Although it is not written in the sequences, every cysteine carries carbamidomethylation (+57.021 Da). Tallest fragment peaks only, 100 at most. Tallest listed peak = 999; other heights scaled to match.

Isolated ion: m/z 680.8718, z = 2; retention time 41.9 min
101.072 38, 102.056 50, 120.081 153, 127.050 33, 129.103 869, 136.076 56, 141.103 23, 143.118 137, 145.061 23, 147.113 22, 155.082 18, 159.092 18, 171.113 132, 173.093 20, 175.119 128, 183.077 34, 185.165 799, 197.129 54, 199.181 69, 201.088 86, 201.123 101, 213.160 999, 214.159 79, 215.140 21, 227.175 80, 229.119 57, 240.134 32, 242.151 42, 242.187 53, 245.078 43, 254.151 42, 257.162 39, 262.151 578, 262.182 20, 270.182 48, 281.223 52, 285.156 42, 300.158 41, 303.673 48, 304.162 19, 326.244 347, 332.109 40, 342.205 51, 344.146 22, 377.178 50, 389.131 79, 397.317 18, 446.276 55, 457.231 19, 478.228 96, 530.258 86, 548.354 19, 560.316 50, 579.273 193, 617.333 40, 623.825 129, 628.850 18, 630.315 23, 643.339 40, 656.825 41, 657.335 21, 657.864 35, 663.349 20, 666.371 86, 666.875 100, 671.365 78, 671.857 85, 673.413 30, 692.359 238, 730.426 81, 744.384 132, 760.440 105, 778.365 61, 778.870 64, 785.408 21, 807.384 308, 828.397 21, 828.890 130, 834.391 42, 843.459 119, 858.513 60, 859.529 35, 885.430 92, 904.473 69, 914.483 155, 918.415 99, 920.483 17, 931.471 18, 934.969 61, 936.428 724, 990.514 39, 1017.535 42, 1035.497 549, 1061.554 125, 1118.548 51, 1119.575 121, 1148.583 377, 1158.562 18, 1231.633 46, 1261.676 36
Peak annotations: 213.160 -> b(2) | 185.165 -> a(2) | 936.428 -> y(8) | 262.151 -> y(2) | 1035.497 -> y(9) | 1148.583 -> y(10) | 326.244 -> b(3) | 807.384 -> y(7) | 692.359 -> y(6) | 579.273 -> y(5) | 175.119 -> y(1) | 201.123 -> int(VE-CO) | 918.415 -> y(8)-H2O | 478.228 -> y(4) | 227.175 -> int(LL) | 199.181 -> int(LL-CO) | 229.119 -> int(VE) | 197.129 -> int(LT-H2O) | 342.205 -> int(LVE) | 102.056 -> imm E | 377.178 -> y(3) | 245.078 -> int(ED) | 1261.676 -> y(11) | 344.146 -> int(VED) | 215.140 -> int(LT) | 457.231 -> int(LVED)
Peptide call: VLLVEDLTTDSR
Match confidence: confident
Elemental formula: C58H101N15O22 | Precursor error: +3.3 ppm | Intensity explained: 55% | Observed mass: 1359.729 Da
Apparently also in the isolation window: EAVFAVTIPEER (2+, m/z 680.86): 201.088 -> b(2) | 300.158 -> b(3) | 304.162 -> y(2) | 530.258 -> y(4) | 617.333 -> b(6) | 643.339 -> y(5) | 843.459 -> y(7)

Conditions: The sample material stems from Burkholderia sp. H5.7(2011). Conditions of this sample: strain: SRS-46; genome: SAMN08567954; material: cells; treatment: uranyl nitrate; dose: 1000 µM uranium; time: 1 day; medium: 4 M medium with 0.04% yeast extract. Digested with trypsin. The instrument in this experiment was Q Exactive.